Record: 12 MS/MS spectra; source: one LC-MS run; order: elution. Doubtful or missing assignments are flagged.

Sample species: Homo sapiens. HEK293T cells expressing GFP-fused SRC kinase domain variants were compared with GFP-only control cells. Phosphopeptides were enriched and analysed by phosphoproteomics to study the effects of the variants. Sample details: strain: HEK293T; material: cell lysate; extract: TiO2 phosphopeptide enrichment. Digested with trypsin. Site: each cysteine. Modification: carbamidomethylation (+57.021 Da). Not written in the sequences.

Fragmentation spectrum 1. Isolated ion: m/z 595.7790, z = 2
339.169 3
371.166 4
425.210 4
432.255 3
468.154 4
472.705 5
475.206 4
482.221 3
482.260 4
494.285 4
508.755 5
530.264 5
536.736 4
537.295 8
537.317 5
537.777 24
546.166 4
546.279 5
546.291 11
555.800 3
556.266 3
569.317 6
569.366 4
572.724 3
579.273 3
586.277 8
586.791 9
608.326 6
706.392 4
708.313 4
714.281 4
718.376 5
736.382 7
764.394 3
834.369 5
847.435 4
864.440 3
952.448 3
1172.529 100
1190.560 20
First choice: QIY[Phospho]HHVTGR
Confidence: 0.90
Elemental formula: C49H76N17O16P; Bonds covered: 3 of 8; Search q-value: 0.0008; Protein's organism: Homo sapiens
Fragment ions: 432.255 y4; 468.154 b3-17; 475.206 y7^2; 569.317 y5

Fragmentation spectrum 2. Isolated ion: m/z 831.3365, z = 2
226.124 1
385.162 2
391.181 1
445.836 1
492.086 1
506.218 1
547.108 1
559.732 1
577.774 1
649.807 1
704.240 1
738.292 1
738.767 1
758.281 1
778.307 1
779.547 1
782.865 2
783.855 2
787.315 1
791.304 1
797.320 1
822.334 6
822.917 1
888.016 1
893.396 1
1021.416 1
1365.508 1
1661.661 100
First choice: APQTY[Phospho]EKEEDEDK
Confidence: 0.80
Next best: APQT[Phospho]YEKEEDEDK, 0.10
These differ only in where the modification sits.
Protein's organism: Homo sapiens
Fragment ions (top candidate): 391.181 y3; 506.218 y4; 738.292 y11-18^2; 738.767 y11-17^2; 758.281 b12^2; 822.334 prec-18^2; 1021.416 y8; 1365.508 y10; 1661.661 prec

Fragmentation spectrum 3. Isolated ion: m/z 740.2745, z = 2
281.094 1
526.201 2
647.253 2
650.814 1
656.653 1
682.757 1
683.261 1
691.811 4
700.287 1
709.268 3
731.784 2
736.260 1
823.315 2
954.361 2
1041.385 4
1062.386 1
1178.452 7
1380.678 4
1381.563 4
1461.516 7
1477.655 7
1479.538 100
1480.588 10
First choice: LQM[Oxidation]Y[Phospho]SGGTQY[Phospho]R
Confidence: 0.40
Next best: LQM[Oxidation]YS[Phospho]GGTQY[Phospho]R, 0.10; LQM[Oxidation]Y[Phospho]SGGT[Phospho]QYR, 0.05
These differ only in where the modification sits.
Fragment ions (top candidate): 647.253 y4; 1062.386 b9; 1479.538 prec

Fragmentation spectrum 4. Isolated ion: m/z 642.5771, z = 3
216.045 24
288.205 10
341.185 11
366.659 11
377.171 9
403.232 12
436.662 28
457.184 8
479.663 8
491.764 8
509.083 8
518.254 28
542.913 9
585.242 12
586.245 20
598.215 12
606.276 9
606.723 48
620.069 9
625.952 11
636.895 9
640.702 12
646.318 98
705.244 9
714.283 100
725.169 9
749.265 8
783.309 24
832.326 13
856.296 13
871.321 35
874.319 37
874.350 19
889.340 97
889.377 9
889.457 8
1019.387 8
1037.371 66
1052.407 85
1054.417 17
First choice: FHGDQECYY[Phospho]QDDLR
Confidence: 0.99
Elemental formula: C79H109N22O31PS; Bonds covered: 9 of 13; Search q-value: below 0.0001; Protein's organism: Homo sapiens
Fragment ions: 288.205 y2; 403.232 y3; 436.662 y6-17^2; 457.184 b4; 518.254 y4; 585.242 b5; 598.215 y8-17^2; 606.723 y8^2; 636.895 prec-17^3; 640.702 b9^2; 646.318 y5; 714.283 b6; 856.296 b7-18; 871.321 y6-18; 874.319 b7; 889.340 y6; 1019.387 b8-18; 1037.371 b8; 1052.407 y7

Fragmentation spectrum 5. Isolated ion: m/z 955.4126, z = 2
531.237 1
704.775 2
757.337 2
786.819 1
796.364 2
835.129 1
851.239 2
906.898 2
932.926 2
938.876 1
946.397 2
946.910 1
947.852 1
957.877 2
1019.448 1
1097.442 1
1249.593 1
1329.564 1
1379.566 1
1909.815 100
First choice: YFDRVDENNPEY[Phospho]LR
Confidence: 0.60
Fragment ions: 531.237 y3; 757.337 y5; 796.364 b6; 946.397 prec-18^2; 946.910 prec-17^2; 1097.442 y8-17; 1379.566 b11; 1909.815 prec

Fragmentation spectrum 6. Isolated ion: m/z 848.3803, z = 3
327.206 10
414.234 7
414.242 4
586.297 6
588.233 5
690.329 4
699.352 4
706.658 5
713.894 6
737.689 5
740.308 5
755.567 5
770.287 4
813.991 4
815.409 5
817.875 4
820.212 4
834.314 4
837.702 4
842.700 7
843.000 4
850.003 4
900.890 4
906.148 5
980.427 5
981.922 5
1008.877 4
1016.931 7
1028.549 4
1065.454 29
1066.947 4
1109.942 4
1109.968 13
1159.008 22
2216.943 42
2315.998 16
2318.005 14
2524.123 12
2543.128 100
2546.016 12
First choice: NLVSPAY[Phospho]CTQESREEIPGGEAR
Confidence: 0.55
Fragment ions: 327.206 b3; 414.234 b4; 586.297 y6; 842.700 prec-17^3; 1016.931 y17^2; 1065.454 y18^2; 2216.943 y19; 2315.998 y20; 2543.128 prec

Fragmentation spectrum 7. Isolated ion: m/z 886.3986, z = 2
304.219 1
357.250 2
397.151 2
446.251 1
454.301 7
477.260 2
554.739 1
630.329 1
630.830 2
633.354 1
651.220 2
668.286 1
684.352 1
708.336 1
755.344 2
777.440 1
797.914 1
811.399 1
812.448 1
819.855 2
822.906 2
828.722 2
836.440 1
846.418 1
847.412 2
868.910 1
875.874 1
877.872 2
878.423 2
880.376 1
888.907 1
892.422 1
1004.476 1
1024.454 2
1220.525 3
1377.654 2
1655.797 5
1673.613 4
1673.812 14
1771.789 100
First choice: RAS[Phospho]PGLSMPSSS[Phospho]PPIK
Confidence: 0.65
Next best: RAS[Phospho]PGLSMPSS[Phospho]SPPIK, 0.20
These differ only in where the modification sits.
Protein's organism: Homo sapiens
Fragment ions (top candidate): 357.250 y3; 454.301 y4; 708.336 y6; 880.376 b8; 892.422 y8; 1220.525 b12-98; 1377.654 y13; 1771.789 prec

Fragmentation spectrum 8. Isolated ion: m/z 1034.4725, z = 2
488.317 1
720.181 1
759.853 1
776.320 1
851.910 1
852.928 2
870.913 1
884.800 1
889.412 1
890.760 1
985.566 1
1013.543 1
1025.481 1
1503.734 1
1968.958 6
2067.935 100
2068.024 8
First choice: AKS[Phospho]PTPESSTIASY[Phospho]VTLR
Confidence: 0.10
Next best: AKS[Phospho]PTPESSTIAS[Phospho]YVTLR, 0.10; AKSPT[Phospho]PESSTIASY[Phospho]VTLR, 0.05; AKSPTPESS[Phospho]TIASY[Phospho]VTLR, 0.05
These differ only in where the modification sits.
Fragment ions (top candidate): 488.317 y4; 889.412 y7; 1025.481 prec-18^2; 1503.734 y13; 2067.935 prec

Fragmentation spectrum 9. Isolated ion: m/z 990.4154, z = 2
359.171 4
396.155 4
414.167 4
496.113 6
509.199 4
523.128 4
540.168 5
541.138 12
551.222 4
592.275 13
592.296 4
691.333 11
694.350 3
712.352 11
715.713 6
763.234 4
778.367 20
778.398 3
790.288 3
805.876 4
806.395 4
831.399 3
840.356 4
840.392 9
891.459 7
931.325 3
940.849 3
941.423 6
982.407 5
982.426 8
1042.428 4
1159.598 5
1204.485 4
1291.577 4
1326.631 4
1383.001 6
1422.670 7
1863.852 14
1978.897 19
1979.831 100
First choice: DSSTS[Phospho]PGDYVLSVSENSR
Confidence: 0.50
Next best: DSS[Phospho]TSPGDYVLSVSENSR, 0.15; DSST[Phospho]SPGDYVLSVSENSR, 0.15
These differ only in where the modification sits.
Protein's organism: Homo sapiens
Fragment ions (top candidate): 359.171 y3-17; 592.275 y5; 691.333 y6; 778.367 y7; 840.392 y16-98^2; 891.459 y8; 941.423 prec-98^2; 1422.670 y13

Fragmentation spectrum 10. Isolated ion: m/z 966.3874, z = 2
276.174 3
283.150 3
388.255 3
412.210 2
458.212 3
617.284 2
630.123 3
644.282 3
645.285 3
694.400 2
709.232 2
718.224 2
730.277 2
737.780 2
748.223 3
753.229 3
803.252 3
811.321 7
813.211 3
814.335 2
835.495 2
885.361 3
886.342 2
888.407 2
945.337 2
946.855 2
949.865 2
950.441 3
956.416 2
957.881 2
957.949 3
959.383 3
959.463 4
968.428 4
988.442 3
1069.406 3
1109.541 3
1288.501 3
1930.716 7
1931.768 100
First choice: YFFGEGY[Phospho]TY[Phospho]GAQLQK
Confidence: 0.55
Next best: YFFGEGY[Phospho]T[Phospho]YGAQLQK, 0.30
These differ only in where the modification sits.
Protein's organism: Homo sapiens
Fragment ions (top candidate): 283.150 a2; 388.255 y3; 458.212 b3; 644.282 b5; 737.780 y12^2; 811.321 y13^2; 957.881 prec-17^2; 988.442 y8; 1288.501 y10; 1931.768 prec

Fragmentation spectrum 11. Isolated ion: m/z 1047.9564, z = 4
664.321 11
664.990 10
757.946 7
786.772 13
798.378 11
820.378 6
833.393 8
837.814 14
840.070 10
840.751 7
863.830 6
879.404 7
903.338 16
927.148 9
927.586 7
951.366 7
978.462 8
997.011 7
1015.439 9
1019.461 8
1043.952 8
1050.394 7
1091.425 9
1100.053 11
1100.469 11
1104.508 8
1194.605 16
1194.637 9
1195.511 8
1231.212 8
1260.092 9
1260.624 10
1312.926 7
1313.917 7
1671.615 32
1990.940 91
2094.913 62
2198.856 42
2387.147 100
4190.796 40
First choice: HDSS[Phospho]APDPAPDSADEVMPEAVPEVASEPGLESASHPNVDR
Confidence: 0.35
Next best: HDS[Phospho]SAPDPAPDSADEVMPEAVPEVASEPGLESASHPNVDR, 0.20
These differ only in where the modification sits.
Fragment ions (top candidate): 664.321 y19^3; 786.772 b15^2; 833.393 y16^2; 840.070 y24^3; 1050.394 b20^2; 1671.615 b16; 1990.940 y19; 2094.913 prec^2; 2198.856 b21; 2387.147 y23

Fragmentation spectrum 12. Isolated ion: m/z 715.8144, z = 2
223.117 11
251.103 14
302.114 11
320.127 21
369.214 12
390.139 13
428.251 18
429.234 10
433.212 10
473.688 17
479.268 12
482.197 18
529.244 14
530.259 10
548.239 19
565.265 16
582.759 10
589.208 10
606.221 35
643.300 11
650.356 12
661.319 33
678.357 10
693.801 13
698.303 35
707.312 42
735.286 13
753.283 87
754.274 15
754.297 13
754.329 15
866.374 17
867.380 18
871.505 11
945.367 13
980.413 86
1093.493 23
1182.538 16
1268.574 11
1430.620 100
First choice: YSSLNLFDTY[Phospho]K
Confidence: 0.99
Elemental formula: C63H92N13O23P; Bonds covered: 7 of 10; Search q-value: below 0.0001; Protein's organism: Homo sapiens
Fragment ions: 251.103 b2; 320.127 b3-18; 390.139 y2; 428.251 int. SLNL; 433.212 b4-18; 482.197 y7-17^2; 548.239 b5-17; 565.265 b5; 606.221 y4; 650.356 a6; 661.319 b6-17; 678.357 b6; 707.312 prec-17^2; 735.286 y5-18; 753.283 y5; 866.374 y6; 867.380 y6 M+1; 980.413 y7; 1093.493 y8; 1430.620 prec